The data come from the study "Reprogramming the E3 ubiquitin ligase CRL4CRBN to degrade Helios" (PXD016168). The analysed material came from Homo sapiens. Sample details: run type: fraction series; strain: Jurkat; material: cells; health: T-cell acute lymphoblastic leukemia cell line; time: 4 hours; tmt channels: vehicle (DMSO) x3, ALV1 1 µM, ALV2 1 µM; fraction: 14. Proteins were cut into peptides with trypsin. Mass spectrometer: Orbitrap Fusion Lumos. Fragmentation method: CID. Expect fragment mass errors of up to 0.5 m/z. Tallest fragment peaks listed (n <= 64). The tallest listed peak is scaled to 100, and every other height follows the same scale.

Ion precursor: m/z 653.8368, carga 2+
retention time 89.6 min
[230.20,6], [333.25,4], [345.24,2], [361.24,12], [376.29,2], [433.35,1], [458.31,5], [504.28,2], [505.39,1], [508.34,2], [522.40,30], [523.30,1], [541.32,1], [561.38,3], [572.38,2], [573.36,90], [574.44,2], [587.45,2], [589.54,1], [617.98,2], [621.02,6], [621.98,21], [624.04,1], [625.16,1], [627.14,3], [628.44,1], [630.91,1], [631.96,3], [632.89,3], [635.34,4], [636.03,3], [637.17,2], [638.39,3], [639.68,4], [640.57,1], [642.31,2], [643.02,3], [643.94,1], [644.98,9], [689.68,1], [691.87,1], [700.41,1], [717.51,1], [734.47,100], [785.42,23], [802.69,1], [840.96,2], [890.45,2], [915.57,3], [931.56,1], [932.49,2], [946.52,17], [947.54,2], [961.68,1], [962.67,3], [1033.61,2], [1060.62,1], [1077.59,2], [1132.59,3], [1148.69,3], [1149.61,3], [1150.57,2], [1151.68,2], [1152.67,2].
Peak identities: y6 (734.47); b3 (573.36); y4 (522.40); b5 (785.42); y8 (946.52); b1 (361.24); precursor-H2O²⁺ (644.98); b2 (458.31); a1 (333.25); b8 (1132.59); a4 (642.31); y8 M+1 (947.54); b6 (932.49); b3 M+1 (574.44); y4 M+1 (523.30)
Candidate sequences:
* (tmt)-MPDPDFTVR	high, 99%
Calculated monoisotopic mass: 1305.6590 Da
Precursor error: +0.0 ppm
Matched intensity: 71%
Bond coverage: 6 of 8
From protein: Lysine-specific demethylase 2B (KDM2B, Q8NHM5)
Observed mass: 1305.659 Da
Order not fixed by the main ion series: P4-D5, T7-V8